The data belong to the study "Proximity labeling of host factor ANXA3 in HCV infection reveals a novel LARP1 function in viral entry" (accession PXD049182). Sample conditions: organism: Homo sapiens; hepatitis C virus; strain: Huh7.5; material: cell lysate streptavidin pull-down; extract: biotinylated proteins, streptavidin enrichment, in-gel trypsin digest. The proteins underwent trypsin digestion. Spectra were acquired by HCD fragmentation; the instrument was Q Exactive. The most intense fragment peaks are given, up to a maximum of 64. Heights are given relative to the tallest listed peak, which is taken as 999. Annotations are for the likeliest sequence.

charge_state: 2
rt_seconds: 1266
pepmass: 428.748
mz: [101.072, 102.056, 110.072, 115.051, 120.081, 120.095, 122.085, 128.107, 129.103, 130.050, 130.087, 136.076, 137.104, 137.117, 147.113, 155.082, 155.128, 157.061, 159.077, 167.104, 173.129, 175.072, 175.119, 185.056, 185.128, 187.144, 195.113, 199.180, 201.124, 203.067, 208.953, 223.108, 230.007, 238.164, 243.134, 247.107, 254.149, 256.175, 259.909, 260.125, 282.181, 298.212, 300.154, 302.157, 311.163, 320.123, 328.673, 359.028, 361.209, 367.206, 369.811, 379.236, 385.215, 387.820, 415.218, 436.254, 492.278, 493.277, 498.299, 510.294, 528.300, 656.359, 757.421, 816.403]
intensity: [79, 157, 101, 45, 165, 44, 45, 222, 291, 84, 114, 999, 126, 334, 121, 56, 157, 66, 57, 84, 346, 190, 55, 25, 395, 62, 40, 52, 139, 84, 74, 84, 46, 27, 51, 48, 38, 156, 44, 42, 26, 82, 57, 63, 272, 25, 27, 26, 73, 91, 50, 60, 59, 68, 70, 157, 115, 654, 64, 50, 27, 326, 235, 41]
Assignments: y1 155.128, y2 256.175, y3 385.215, y4 498.299, y6 656.359, y7 757.421, b2 201.124, y1-18 137.117, y2-18 238.164, y3-18 367.206, a2 173.129, imm. E 102.056
Possible identities:
1) VTGTLETK(+8.01), 99%
Modifications: a heavy SILAC label on K8; Calculated mass: 855.4793 Da; Intensity explained: 26%; Bonds covered: 6 of 7; Neutral mass: 855.481 Da; Residues whose order the peaks leave open: G3-T4